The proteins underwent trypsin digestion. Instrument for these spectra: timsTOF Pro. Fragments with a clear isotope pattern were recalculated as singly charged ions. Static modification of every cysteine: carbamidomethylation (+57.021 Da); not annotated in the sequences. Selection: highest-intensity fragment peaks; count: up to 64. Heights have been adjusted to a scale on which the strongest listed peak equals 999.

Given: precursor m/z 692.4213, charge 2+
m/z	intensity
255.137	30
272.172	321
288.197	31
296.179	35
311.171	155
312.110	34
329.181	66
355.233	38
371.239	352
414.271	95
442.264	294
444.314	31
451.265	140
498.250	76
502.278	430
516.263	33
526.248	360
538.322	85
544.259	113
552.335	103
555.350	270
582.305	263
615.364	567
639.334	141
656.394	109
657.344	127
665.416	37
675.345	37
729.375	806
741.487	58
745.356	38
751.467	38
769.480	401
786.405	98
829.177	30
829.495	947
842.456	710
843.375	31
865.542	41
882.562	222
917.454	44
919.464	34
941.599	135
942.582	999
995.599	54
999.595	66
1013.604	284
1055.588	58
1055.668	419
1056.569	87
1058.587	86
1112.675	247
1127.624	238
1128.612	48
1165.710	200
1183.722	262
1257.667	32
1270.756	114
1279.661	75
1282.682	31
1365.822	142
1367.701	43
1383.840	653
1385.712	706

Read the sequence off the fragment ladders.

Neutral precursor mass: 1382.828 Da, from m/z 692.4213 at charge 2+.

The y-ion series, read from the C-terminus, with a start of 19.018 (water plus a proton):
y2 272.172: +253.154 = possibly P + R
y3 371.239: +99.067 = V
y4 502.278: +131.039 = M
y5 615.364: +113.086 = L/I
y(n) 829.495: +214.131 = possibly L/I + T
y(n) 942.582: +113.087 = L/I
y(n) 1055.668: +113.086 = L/I
y(n) 1183.722: +128.054 = Q
y(n) 1270.756: +87.034 = S
From: last y ion; to: whole peptide (MH+); difference: 113.08 = L/I

For the b series, read from the N-terminus and start from a proton (1.007):
b(n) 329.181: +328.174 = a stretch of undetermined residues
b(n) 442.264: +113.083 = L/I
b(n) 555.350: +113.086 = L/I
b(n) 769.480: +214.130 = possibly L/I + T
b(n) 882.562: +113.082 = L/I
b(n) 1013.604: +131.042 = M
b(n) 1112.675: +99.071 = V
Going from the last b ion to the whole peptide (MH+ minus water): 253.15 = possibly P + R

What the steps support is LSQLL[214.130 Da]LMV[253.154 Da]; they leave the rest open. Mass does not tell L from I, so L stands for either.

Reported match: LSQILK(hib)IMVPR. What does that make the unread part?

K(hib) weighs 214.132, for the gap of 214.130.
PR weighs 253.154, for the gap of 253.154.
Its calculated mass is 1382.832 Da, and the precursor gives 1382.828.

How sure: 0.90
Ion assignments: y2 at 272.17, b3-H2O at 311.17, b3 at 329.18, internal QIL at 355.23, y3 at 371.24, a4 at 414.27, b4 at 442.26, y4 at 502.28, b5-NH3 at 538.32, b5 at 555.35, y5 at 615.36, a6 at 741.49, b6-H2O at 751.47, b6 at 769.48, y6 at 829.50, b7-NH3 at 865.54, b7 at 882.56, y7 at 942.58, b8-H2O at 995.60, b8 at 1013.60, y8 at 1055.67, b9 at 1112.68, y9 at 1183.72, y10 at 1270.76, prec at 1383.84